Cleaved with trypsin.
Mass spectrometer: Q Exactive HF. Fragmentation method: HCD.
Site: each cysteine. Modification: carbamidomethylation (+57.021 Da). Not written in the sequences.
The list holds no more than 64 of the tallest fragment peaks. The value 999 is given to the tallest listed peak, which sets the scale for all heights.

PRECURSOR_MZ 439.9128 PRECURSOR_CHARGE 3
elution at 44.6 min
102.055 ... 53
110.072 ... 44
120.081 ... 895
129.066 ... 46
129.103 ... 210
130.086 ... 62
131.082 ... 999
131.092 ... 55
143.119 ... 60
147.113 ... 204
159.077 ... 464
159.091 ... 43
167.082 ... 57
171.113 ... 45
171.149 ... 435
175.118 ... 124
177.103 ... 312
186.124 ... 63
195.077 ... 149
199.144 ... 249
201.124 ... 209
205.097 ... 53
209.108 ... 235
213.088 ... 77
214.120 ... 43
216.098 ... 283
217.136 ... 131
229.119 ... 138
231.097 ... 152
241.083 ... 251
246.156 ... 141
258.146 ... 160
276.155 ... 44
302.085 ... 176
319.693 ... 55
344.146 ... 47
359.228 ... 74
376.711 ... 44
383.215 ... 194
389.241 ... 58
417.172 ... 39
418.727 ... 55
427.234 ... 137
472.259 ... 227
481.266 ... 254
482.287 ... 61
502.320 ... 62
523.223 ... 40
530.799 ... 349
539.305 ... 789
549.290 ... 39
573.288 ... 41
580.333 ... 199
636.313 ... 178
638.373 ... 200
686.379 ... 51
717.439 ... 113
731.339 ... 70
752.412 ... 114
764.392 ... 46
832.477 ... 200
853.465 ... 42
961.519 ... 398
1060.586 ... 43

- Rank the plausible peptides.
  #1 SAVVEDSKIIEK | 99%

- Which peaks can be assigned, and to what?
  147.113 (y(1)) | 276.155 (y(2)) | 389.241 (y(3)) | 502.320 (y(4)) | 359.228 (y(6)^2) | 832.477 (y(7)) | 961.519 (y(8)) | 481.266 (y(8)^2) | 1060.586 (y(9)) | 530.799 (y(9)^2) | 580.333 (y(10)^2) | 159.077 (b(2)) | 258.146 (b(3)) | 129.103 (y(1)-H2O) | 130.086 (y(1)-NH3) | 472.259 (y(8)-H2O^2) | 131.082 (a(2)) | 344.146 (int(VED)) | 102.055 (E immonium)
Probably mixed in: EEGFTNVGVHAR/3 at m/z 439.22, with 175.118 (y(1)) | 246.156 (y(2)) | 383.215 (y(3)) | 482.287 (y(4)) | 539.305 (y(5)) | 638.373 (y(6)) | 752.412 (y(7)) | 853.465 (y(8))